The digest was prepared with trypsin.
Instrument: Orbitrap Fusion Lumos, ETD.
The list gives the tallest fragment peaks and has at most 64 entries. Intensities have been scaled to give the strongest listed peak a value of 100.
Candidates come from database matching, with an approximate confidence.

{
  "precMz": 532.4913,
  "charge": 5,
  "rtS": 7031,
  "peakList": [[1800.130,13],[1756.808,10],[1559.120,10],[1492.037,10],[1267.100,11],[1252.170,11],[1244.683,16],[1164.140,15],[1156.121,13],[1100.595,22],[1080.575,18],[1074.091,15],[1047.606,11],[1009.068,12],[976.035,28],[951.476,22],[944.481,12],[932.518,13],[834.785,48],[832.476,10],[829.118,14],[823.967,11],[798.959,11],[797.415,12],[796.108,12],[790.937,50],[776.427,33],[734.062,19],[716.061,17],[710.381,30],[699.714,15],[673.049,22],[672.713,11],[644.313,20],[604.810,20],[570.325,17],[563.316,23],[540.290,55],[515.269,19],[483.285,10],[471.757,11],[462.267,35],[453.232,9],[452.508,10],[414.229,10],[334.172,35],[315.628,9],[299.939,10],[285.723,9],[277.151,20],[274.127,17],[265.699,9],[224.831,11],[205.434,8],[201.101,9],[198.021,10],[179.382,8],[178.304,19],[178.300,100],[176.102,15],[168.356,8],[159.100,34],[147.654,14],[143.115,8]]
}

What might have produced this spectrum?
{"TGTGKTFSFAIPLIEKLHGELQDR": "99%"}

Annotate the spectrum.
159.100 [z1] | 176.102 [c2] | 274.127 [z2] | 277.151 [c3] | 334.172 [c4] | 462.267 [c5] | 515.269 [z4] | 540.290 [z9^2+] | 563.316 [c6] | 570.325 [c16^3+] | 604.810 [z10^2+] | 644.313 [z5] | 672.713 [c19^3+] | 673.049 [c19^3+ 13C] | 699.714 [z18^3+] | 710.381 [c7] | 790.937 [c15^2+] | 796.108 [c22^3+] | 797.415 [c8] | 944.481 [c9] | 951.476 [z8] | 1080.575 [z9+H]

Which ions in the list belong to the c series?
c2, c3, c4, c5, c6, c7, c8, c9, c15, c16, c19 and c22.

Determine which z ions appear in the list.
z1, z2, z4, z5, z8, z9, z10 and z18.

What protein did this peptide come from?
Nucleolar RNA helicase 2 (DDX21, Q9NR30), residues 232 to 255.